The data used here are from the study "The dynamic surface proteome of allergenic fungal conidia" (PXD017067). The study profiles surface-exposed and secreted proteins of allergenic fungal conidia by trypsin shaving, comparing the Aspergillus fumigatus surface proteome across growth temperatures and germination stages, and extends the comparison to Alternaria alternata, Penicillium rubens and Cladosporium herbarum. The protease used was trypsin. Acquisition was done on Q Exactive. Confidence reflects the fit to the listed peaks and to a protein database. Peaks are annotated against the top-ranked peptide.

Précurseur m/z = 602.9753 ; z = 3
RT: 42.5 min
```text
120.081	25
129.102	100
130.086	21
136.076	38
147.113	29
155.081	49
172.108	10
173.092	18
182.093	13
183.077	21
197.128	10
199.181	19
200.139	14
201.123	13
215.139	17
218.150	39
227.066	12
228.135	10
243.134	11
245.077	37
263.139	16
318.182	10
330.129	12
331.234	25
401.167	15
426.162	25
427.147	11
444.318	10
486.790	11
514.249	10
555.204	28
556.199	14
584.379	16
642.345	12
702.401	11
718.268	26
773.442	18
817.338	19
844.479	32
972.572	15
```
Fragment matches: 129.102 = y1-H2O, 130.086 = y1-NH3, 136.076 = imm(Y), 147.113 = y1, 172.108 = a2, 182.093 = b2-H2O, 183.077 = b2-NH3, 200.139 = y2-H2O, 201.123 = y2-NH3, 215.139 = int EI-CO, 218.150 = y2, 227.066 = int ED-H2O, 243.134 = int EI, 245.077 = int ED, 263.139 = int YV, 330.129 = int AEE, 331.234 = y3, 401.167 = int AAEE, 426.162 = b4-H2O, 427.147 = b4-NH3, 444.318 = y4, 486.790 = y9^2, 555.204 = b5-H2O, 702.401 = y6, 718.268 = b6-H2O, 773.442 = y7, 817.338 = b7-H2O, 844.479 = y8, 972.572 = y9
Ranked matches:
  QAEDEYVKAAEEILAK (high)
Precursor mass error: -0.4 ppm
Source protein: ACB domain-containing protein (AA0117_g725, A0A177DVP9)
Order taken from the database: Q1-V7